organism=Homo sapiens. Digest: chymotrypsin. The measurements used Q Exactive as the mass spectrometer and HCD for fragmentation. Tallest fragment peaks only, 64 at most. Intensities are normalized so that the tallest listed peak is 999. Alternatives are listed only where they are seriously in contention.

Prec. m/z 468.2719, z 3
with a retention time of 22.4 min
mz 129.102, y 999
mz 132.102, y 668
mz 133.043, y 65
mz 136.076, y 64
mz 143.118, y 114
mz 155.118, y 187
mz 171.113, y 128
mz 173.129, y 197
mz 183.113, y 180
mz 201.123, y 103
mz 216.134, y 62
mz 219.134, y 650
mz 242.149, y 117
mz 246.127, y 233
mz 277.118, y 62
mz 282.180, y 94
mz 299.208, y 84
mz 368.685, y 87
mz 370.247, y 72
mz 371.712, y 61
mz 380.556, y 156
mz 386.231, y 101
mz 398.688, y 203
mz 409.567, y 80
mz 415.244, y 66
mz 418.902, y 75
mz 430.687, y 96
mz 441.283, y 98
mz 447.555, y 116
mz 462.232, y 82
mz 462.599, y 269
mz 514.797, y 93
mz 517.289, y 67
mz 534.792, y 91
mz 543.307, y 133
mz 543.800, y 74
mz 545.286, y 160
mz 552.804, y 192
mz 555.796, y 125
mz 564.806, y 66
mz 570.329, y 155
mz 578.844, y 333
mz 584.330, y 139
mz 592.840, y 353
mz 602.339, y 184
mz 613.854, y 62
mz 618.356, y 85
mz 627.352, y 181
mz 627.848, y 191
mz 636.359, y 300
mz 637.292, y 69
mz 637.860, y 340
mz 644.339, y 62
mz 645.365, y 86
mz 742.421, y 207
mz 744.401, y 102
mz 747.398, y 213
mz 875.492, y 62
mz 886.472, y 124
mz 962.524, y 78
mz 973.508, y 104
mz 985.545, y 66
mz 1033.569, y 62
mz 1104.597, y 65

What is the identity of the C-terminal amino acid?
Leucine or isoleucine, written L/I.

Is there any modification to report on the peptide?
Modifications to report: none.

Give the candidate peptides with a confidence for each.
1) KAVAASKERSGVSL: near certain, 99%

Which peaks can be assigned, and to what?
{"132.102": "y1", "143.118": "AV-CO internal", "171.113": "AV internal", "183.113": "b2-NH3", "201.123": "y2-H2O", "216.134": "SK internal", "219.134": "y2", "242.149": "AVA internal", "282.180": "b3-NH3", "299.208": "b3", "370.247": "b4", "441.283": "b5", "462.599": "prec-NH3^3+", "514.797": "b10^2+", "517.289": "y10^2+", "534.792": "b11-NH3^2+", "543.307": "b11^2+", "543.800": "y11-H2O^2+", "552.804": "y11^2+", "584.330": "b12-NH3^2+", "592.840": "b12^2+", "602.339": "y12^2+", "618.356": "y6", "627.352": "b13-H2O^2+", "627.848": "b13-NH3^2+", "636.359": "b13^2+", "637.860": "y13^2+", "747.398": "y7", "875.492": "y8", "962.524": "y9", "1033.569": "y10", "1104.597": "y11"}

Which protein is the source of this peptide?
Histone H1.4 (H1-4, P10412), residues 46 to 59 (shared; other genes: 2).

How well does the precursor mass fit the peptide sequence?
The mass error is -0.1 ppm, as the calculated m/z is 468.2719.

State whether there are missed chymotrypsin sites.
None.